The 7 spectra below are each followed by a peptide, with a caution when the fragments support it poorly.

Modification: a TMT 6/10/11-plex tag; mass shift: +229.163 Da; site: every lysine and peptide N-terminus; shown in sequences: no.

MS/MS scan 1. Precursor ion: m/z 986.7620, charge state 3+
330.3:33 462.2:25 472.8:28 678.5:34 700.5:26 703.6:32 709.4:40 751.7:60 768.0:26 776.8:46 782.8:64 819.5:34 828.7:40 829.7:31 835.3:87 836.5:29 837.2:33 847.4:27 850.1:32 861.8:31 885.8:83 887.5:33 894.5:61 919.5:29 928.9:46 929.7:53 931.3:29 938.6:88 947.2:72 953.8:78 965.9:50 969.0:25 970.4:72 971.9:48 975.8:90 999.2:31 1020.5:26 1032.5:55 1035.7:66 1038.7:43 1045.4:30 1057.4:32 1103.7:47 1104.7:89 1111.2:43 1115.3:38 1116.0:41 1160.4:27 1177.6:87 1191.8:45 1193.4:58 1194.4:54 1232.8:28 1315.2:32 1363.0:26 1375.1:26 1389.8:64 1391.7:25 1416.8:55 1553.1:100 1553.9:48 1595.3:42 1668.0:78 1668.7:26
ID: GNQGGGQGFAGNN[+0.9840]YNTGGGGQGGNM[+15.9949]GGGNR 40%; alternatively GNQGGGQGFAGN[+0.9840]NYNTGGGGQGGNM[+15.9949]GGGNR 30%; alternatively GNQGGGQGFAGNNYN[+0.9840]TGGGGQGGNM[+15.9949]GGGNR 10%
Matched peaks for the first candidate: 700.5 -> b_6; 828.7 -> b_7; 835.3 -> y_9; 885.8 -> b_8; 919.5 -> y_20-H2O(2+); 970.4 -> b_19(2+); 1020.5 -> y_11; 1032.5 -> b_9; 1103.7 -> b_10; 1160.4 -> b_11; 1191.8 -> y_14; 1389.8 -> b_13

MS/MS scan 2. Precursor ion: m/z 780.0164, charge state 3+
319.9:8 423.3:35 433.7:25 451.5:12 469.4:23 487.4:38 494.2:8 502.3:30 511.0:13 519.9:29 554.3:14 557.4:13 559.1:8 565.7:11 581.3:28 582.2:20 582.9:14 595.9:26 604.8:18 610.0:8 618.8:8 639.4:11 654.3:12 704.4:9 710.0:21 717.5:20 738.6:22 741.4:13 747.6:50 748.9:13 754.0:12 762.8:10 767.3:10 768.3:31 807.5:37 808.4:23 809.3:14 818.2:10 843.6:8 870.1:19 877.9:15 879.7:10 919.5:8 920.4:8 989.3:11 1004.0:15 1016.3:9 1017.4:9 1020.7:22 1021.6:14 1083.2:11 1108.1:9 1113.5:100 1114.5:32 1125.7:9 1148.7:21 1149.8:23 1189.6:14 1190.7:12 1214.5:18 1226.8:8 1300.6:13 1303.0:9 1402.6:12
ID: TQSSANTTQSNT[+79.9663]PESATM[+15.9949]R via the M+1 peak 80%; alternatively TQSSANTTQS[+79.9663]NTPESATM[+15.9949]R via the M+1 peak 5%; alternatively TQSSANTTQ[+0.9840]SNT[+79.9663]PESATM[+15.9949]R 5%
Matched peaks for the first candidate: 423.3 -> y_3; 494.2 -> y_4; 581.3 -> y_5; 704.4 -> b_5; 710.0 -> y_12(2+); 768.3 -> y_14-H3PO4(2+); 807.5 -> y_7; 808.4 -> y_7 iso1; 870.1 -> b_14-H2O(2+); 919.5 -> b_7; 1004.0 -> y_18(2+); 1020.7 -> b_8; 1021.6 -> b_8 iso1; 1148.7 -> b_9; 1189.6 -> y_10; 1190.7 -> y_10 iso1

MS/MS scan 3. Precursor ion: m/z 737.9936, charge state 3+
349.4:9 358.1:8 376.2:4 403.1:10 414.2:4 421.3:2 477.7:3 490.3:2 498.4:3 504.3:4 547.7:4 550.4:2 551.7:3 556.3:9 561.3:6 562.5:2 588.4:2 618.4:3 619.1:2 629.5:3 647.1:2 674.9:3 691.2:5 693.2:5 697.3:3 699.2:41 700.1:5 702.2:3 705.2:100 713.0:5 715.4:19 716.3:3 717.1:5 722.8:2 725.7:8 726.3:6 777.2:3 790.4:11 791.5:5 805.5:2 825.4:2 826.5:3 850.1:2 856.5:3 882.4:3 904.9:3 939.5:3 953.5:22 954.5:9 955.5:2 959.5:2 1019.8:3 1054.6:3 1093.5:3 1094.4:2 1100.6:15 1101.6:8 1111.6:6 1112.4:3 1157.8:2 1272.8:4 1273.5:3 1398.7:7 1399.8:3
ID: AISSSDYFGDGS[+79.9663]PGGTGGNR via the M+1 peak 99%
Matched peaks: 349.4 -> y_8-H2O(2+); 358.1 -> y_8(2+); 403.1 -> y_4; 414.2 -> b_2; 421.3 -> y_10-H3PO4(2+); 504.3 -> y_5; 556.3 -> y_12(2+); 561.3 -> y_6; 562.5 -> y_6 iso1; 588.4 -> b_4; 618.4 -> y_7; 697.3 -> y_8-H2O; 705.2 -> parent-H3PO4(3+); 715.4 -> y_8; 716.3 -> y_8 iso1; 790.4 -> b_6; 791.5 -> b_6 iso1; 805.5 -> b_15-H3PO4(2+); 882.4 -> y_9; 904.9 -> b_16(2+); 939.5 -> y_10; 953.5 -> b_7; 954.5 -> b_7 iso1; 1054.6 -> y_11; 1093.5 -> y_12-H2O; 1100.6 -> b_8; 1101.6 -> b_8 iso1; 1111.6 -> y_12; 1112.4 -> y_12 iso1; 1398.7 -> b_12-H3PO4; 1399.8 -> b_12-H3PO4 iso1

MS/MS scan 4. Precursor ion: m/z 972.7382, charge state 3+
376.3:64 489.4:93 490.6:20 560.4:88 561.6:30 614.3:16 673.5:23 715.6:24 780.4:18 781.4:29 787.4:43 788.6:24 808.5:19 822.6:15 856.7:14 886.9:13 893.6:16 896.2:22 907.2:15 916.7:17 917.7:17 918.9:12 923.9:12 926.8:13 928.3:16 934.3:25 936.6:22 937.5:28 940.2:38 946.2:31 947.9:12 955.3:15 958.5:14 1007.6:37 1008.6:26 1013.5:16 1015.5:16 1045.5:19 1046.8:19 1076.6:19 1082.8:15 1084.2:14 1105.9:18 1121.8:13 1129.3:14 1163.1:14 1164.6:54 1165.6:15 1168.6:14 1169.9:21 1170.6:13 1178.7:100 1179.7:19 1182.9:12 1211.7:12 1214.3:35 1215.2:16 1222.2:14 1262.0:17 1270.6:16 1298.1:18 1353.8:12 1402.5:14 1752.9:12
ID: SNM[+15.9949]EDNAS[+79.9663]NNS[+79.9663]DGEEENLALK via the M+1 peak 75%; alternatively SNM[+15.9949]EDN[+0.9840]AS[+79.9663]NNS[+79.9663]DGEEENLALK 5%; alternatively SNM[+15.9949]EDNAS[+79.9663]NNS[+79.9663]DGEEEN[+0.9840]LALK 5%; alternatively SNM[+15.9949]EDNAS[+79.9663]NN[+0.9840]S[+79.9663]DGEEENLALK 5%
Matched peaks for the first candidate: 376.3 -> y_1; 489.4 -> y_2; 490.6 -> y_2 iso1; 560.4 -> y_3; 561.6 -> y_3 iso1; 673.5 -> y_4; 787.4 -> y_5; 788.6 -> y_5 iso1; 886.9 -> b_14-H3PO4(2+); 916.7 -> y_6; 926.8 -> b_14-H2O(2+); 940.2 -> parent-H3PO4(3+); 955.3 -> y_14(2+); 1007.6 -> b_7; 1008.6 -> b_7 iso1; 1045.5 -> y_7; 1076.6 -> b_8-H3PO4; 1121.8 -> b_17(2+); 1129.3 -> b_18-H3PO4(2+); 1178.7 -> b_18(2+); 1214.3 -> b_19(2+); 1270.6 -> b_20(2+) or b_9-H2O; 1402.5 -> b_10

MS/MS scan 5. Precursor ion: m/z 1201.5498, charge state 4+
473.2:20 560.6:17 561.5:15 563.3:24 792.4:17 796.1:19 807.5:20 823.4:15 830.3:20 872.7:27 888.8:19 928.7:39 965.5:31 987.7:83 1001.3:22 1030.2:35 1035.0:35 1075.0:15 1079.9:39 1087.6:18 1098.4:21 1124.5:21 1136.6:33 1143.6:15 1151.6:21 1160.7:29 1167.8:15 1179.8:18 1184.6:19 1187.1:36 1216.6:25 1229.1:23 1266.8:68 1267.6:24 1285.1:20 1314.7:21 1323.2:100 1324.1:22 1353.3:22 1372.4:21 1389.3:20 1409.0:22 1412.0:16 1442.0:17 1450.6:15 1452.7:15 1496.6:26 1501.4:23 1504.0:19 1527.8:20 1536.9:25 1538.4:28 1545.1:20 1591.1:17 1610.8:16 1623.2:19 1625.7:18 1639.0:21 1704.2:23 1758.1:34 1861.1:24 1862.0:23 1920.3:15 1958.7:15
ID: IANNETDPADSWDVDDAVITPEDEEVEDAEFTEGEAT[+79.9663]PK via the M+1 peak 20%; alternatively IAN[+0.9840]NETDPADSWDVDDAVITPEDEEVEDAEFTEGEAT[+79.9663]PK 10%; alternatively IANN[+0.9840]ETDPADSWDVDDAVITPEDEEVEDAEFTEGEAT[+79.9663]PK 10%
Matched peaks for the first candidate: 872.7 -> b_6; 987.7 -> b_7; 1030.2 -> b_17(2+); 1079.9 -> b_18(2+); 1266.8 -> y_20(2+); 1323.2 -> y_21(2+); 1758.1 -> b_14 or b_30(2+)

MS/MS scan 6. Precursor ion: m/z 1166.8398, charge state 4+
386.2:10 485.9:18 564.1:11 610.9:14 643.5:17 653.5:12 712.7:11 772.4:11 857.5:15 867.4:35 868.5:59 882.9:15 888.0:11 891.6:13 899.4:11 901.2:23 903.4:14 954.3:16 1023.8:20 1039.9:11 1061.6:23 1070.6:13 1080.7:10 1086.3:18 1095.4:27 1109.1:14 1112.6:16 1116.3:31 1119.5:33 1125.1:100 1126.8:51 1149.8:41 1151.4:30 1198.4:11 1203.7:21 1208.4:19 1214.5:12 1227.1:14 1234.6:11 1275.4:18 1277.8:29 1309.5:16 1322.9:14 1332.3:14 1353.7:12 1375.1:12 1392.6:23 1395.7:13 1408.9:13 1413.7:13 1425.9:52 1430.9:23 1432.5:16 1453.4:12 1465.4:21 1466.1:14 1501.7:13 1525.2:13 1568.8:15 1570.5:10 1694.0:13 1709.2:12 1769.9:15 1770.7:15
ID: RKDGEVEGEDAESSAQQQQQQAAPIVDGQPQQQVQSGPR via the M+2 peak 45%; alternatively RKDGEVEGEDAESSAQQQQQQAAPIVDGQPQQQ[+0.9840]VQSGPR via the M+1 peak 5%; alternatively RKDGEVEGEDAESSAQQQQQQAAPIVDGQPQ[+0.9840]QQVQSGPR via the M+1 peak 5%
Matched peaks for the first candidate: 386.2 -> b_1; 643.5 -> y_6; 867.4 -> y_16(2+); 899.4 -> y_8; 1234.6 -> y_11-H2O; 1309.5 -> y_12; 1322.9 -> y_24(2+); 1465.4 -> b_23(2+); 1570.5 -> b_25(2+); 1769.9 -> b_29(2+)

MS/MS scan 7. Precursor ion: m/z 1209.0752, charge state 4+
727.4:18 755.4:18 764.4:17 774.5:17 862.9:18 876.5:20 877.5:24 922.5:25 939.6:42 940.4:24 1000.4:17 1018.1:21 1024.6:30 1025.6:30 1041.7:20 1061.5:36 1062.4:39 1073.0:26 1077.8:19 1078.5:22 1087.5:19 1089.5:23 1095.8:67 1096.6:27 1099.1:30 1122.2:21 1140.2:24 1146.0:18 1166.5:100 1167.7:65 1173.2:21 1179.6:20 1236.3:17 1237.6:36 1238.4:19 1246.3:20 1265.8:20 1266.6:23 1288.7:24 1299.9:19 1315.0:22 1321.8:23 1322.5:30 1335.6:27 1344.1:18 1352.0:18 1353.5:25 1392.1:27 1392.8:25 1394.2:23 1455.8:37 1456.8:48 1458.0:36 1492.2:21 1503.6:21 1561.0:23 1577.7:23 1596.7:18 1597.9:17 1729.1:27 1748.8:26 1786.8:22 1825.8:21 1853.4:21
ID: NINDEDLTS[+79.9663]PLKELNGQS[+79.9663]PVQLSVDEIVAAM[+15.9949]NSEDQER via the M+1 peak 45%; alternatively NINDEDLT[+79.9663]SPLKELN[+0.9840]GQS[+79.9663]PVQLSVDEIVAAM[+15.9949]NSEDQER 10%; alternatively NINDEDLT[+79.9663]SPLKELNGQS[+79.9663]PVQLSVDEIVAAM[+15.9949]NSEDQER via the M+1 peak 10%; alternatively NINDEDLT[+79.9663]S[+79.9663]PLKELNGQSPVQLSVDEIVAAM[+15.9949]NSEDQER via the M+1 peak 5%
Matched peaks for the first candidate: 877.5 -> y_7; 1024.6 -> y_8; 1025.6 -> b_7-H2O or y_18(2+); 1061.5 -> b_14(2+); 1078.5 -> y_9-NH3; 1095.8 -> y_9; 1166.5 -> y_10; 1167.7 -> y_10 iso1; 1265.8 -> y_11; 1299.9 -> y_23(2+)

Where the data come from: Sample from Drosophila melanogaster. 500-600 oocytes or eggs homogenized, alkylated, acetone-precipitated, trypsin digested, TMT10plex labelled, pooled; high-pH reversed-phase fractionation or TiO2 phosphopeptide enrichment; nanoLC C18 on Orbitrap Fusion, HCD MS2 (global) or MSA SPS-MS3 / neutral-loss-triggered MS3 (phospho). Cleavage enzyme: trypsin. For these measurements the instrument was Orbitrap Fusion. Fragment tolerance: 0.5 m/z.